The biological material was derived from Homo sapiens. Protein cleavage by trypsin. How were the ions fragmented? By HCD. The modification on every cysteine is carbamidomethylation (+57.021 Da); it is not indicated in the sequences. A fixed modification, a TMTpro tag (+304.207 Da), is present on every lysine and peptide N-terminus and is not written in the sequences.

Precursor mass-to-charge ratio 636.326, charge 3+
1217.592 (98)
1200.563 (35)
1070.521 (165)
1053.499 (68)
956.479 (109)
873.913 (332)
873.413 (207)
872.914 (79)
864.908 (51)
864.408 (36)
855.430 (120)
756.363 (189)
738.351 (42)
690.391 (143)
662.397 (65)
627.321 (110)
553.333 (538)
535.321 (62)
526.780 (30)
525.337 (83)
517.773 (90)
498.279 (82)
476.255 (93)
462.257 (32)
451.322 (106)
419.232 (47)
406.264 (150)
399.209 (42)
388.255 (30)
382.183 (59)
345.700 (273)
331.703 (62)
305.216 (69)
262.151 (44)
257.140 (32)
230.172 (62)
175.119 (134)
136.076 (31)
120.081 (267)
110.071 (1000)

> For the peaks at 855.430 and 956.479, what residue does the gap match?
A residue mass of 101.048, that of threonine (T), matches the observed gap of 101.049.

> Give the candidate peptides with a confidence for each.
TFHFNTVEEVHSR (probable)

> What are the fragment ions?
110.07: immonium H, 120.08: immonium F, 175.12: y1, 262.15: y2, 305.22: cleaved tag, 345.70: b3 2+, 382.18: y3-NH3, 399.21: y3, 406.26: b1, 419.23: b4 2+, 476.26: b5 2+, 498.28: y4, 517.77: b6-H2O 2+, 525.34: a2, 526.78: b6 2+, 535.32: b2-H2O, 553.33: b2, 627.32: y5, 662.40: a3, 690.39: b3, 738.35: y6-H2O, 756.36: y6, 855.43: y7, 956.48: y8, 1053.50: y9-NH3, 1070.52: y9, 1200.56: y10-NH3, 1217.59: y10

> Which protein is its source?
Leukocyte elastase inhibitor (SERPINB1, P30740), residues 57 to 69.

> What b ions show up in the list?
b1, b2, b3, b4, b5 and b6.

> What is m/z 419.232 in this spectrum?
At m/z 419.232 the ion is b4 2+, which denotes the first 4 residues (TFHF), charge 2+.